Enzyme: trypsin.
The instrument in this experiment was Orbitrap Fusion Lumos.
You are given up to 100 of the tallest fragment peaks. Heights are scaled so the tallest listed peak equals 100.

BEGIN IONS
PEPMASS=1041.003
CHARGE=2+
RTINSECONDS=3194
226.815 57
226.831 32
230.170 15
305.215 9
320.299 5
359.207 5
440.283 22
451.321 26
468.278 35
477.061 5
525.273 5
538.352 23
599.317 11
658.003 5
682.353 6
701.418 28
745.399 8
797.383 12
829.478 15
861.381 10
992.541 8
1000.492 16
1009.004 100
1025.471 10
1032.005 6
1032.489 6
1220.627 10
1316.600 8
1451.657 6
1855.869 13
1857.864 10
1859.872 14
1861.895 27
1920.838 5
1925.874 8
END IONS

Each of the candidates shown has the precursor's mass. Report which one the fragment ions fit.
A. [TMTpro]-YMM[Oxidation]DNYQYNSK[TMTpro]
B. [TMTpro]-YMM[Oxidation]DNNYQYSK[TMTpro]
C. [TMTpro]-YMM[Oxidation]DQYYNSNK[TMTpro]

Answer B: [TMTpro]-YMM[Oxidation]DNNYQYSK[TMTpro]. Matches among the b and y ions: 6 for A, 9 for B and 5 for C.

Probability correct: 95%
Labelled peaks: y1 at 451.321; y2 at 538.352; y3 at 701.418; y4 at 829.478; y5 at 992.541; y7 at 1220.627; b1 at 468.278; b2 at 599.317; b4 at 861.381; b3-CH4SO at 682.353; b4-CH4SO at 797.383; b6-CH4SO at 1025.471; b8-CH4SO at 1316.600; a1 at 440.283; precursor-CH4SO^2 at 1009.004; precursor-H2O^2 at 1032.005; precursor-NH3^2 at 1032.489; whole tag at 305.215